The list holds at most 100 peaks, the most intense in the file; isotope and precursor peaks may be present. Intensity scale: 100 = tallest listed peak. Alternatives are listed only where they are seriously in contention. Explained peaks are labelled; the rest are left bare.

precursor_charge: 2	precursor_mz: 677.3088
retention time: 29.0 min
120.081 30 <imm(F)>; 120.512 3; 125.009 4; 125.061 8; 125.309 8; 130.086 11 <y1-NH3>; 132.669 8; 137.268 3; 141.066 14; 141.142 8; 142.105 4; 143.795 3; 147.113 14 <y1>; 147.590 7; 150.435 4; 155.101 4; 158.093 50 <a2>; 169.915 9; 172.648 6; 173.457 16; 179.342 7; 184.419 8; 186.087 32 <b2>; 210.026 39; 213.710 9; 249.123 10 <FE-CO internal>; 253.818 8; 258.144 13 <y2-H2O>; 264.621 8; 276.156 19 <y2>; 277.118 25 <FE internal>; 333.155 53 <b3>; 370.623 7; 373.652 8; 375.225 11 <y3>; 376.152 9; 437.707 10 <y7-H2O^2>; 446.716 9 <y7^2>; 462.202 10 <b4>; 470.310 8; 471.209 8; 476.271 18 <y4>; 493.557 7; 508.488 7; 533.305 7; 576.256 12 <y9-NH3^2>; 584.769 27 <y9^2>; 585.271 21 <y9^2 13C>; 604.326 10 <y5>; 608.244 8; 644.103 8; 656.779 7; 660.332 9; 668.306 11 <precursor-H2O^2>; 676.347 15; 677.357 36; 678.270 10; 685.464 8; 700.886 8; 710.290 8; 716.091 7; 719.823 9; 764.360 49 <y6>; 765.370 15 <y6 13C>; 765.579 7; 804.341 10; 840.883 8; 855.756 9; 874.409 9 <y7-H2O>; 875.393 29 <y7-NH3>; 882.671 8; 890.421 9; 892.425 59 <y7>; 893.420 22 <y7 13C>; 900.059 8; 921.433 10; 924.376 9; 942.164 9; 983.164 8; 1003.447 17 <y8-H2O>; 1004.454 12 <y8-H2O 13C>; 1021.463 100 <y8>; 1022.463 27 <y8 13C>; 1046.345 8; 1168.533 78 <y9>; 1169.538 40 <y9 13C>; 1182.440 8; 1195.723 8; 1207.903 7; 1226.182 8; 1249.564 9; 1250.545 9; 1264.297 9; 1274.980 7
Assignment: NAFEQC[+57.0215]QTVEK
Assignment confidence: 0.99
Theoretical neutral mass: 1352.6031 Da
Share of listed intensity explained: 61%
Bond coverage: 9 of 10
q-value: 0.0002
Protein match: GTPase HflX (hflX, A0A916KM97)
Location: 281-291
Protein's organism: Dehalococcoides mccartyi
Measured neutral mass: 1352.603 Da

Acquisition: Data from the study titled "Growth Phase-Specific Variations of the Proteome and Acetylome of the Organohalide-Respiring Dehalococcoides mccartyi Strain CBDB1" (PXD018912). Organism of origin: Dehalococcoides mccartyi CBDB1. enzyme=trypsin.